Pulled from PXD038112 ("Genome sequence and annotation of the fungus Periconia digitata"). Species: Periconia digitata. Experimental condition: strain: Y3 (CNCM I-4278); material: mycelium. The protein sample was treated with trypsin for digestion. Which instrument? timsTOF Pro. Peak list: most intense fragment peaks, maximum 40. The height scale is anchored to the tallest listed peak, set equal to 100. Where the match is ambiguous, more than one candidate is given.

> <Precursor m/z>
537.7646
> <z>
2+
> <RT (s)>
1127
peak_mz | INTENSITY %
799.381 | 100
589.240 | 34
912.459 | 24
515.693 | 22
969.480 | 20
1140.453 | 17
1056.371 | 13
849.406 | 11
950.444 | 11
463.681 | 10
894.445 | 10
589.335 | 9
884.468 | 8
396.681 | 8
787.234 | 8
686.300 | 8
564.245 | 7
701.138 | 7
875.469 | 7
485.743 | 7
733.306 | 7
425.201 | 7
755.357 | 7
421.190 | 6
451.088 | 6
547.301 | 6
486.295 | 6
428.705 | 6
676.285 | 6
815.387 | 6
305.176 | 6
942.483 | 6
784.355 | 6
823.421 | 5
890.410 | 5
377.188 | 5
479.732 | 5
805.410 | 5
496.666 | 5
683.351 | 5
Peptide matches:
  KEDDTPILGS - 99%
Modified residues: none
Elemental formula: C45H75N11O19
Calculated mass: 1073.5241 Da
Bonds covered: 5 of 9
Source protein: Clathrin heavy chain (PDIGIT_LOCUS14676, A0A9W4XRF2)
Precursor neutral mass: 1073.515 Da
Specificity: one end was not made by the enzyme
Residues the ladder does not order: K1-T5
Fragment annotation: 486.295 is y5; 589.240 is b5; 686.300 is b6; 799.381 is b7; 884.468 is a8; 894.445 is b8-18; 912.459 is b8; 969.480 is b9